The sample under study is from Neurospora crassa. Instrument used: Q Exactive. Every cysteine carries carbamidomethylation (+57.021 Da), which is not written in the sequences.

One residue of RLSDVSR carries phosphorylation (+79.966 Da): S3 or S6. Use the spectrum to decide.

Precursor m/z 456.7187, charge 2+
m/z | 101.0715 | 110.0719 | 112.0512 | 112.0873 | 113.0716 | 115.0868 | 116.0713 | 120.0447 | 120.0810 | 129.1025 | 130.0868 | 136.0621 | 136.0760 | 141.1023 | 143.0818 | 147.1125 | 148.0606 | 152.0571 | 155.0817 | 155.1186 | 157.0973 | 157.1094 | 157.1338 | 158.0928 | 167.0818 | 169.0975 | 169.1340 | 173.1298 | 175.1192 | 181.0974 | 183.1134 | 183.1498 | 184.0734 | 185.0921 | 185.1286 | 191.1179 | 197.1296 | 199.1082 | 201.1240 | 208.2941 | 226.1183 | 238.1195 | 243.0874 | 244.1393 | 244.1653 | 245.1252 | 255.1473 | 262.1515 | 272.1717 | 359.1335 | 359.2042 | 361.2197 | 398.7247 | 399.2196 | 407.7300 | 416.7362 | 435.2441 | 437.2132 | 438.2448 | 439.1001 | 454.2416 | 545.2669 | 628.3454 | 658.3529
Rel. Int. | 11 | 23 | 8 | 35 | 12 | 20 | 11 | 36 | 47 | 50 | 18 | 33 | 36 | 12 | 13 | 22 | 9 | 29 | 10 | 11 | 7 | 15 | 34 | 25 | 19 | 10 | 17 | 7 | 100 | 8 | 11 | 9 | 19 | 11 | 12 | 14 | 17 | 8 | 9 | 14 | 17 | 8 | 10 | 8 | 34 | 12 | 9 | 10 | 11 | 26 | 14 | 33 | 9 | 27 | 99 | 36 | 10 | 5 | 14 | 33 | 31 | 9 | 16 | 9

Compatible with y2 at 262.1515 and y3 at 361.2197: S3. Not compatible: S6. The modified residue is S3: RLS(+79.97)DVSR.

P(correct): 0.99
Identified fragments: {"y1": 175.1192, "y2": 262.1515, "y3": 361.2197, "y1-H2O": 157.1094, "y1-NH3": 158.0928, "y2-H2O": 244.1393, "y2-NH3": 245.1252, "y5-H3PO4": 545.2669, "y6-H3PO4": 658.3529, "b4-H3PO4": 454.2416, "precursor-H3PO4++": 407.7300, "imm R-NH3": 112.0873}